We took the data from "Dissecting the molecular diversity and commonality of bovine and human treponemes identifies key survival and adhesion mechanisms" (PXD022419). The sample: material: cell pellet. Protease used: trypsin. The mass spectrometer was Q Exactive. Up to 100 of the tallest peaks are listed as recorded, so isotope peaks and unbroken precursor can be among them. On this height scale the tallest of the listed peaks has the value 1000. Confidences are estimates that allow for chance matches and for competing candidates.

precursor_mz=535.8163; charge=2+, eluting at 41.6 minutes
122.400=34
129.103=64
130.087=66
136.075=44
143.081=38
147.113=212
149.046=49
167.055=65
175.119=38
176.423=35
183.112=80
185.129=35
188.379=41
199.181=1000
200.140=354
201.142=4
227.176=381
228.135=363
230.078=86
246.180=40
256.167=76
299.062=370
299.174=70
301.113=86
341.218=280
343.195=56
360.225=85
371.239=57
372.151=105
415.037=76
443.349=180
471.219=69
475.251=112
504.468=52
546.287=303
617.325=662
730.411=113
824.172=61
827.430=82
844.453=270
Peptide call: LLNLAADNVK
Posterior probability: 99%
PTMs: none; Calculated mass: 1069.6132 Da; Mass error: +4.6 ppm; Share of listed intensity explained: 79%; Backbone bonds with an ion: 8 of 9; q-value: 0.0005; Neutral mass: 1069.618 Da
What each peak is: y(1) = 147.113, y(2) = 246.180, y(3) = 360.225, y(4) = 475.251, y(5) = 546.287, y(6) = 617.325, y(7) = 730.411, y(8) = 844.453, b(2) = 227.176, b(3) = 341.218, y(1)-18 = 129.103, y(1)-17 = 130.087, y(3)-17 = 343.195, y(8)-17 = 827.430, a(2) = 199.181, internal AA = 143.081, internal LA = 185.129, internal LN-28 = 200.140, internal LN = 228.135, internal DN = 230.078, internal LAA = 256.167, internal ADN = 301.113, internal AADN = 372.151, internal LN-28 M+1 = 201.142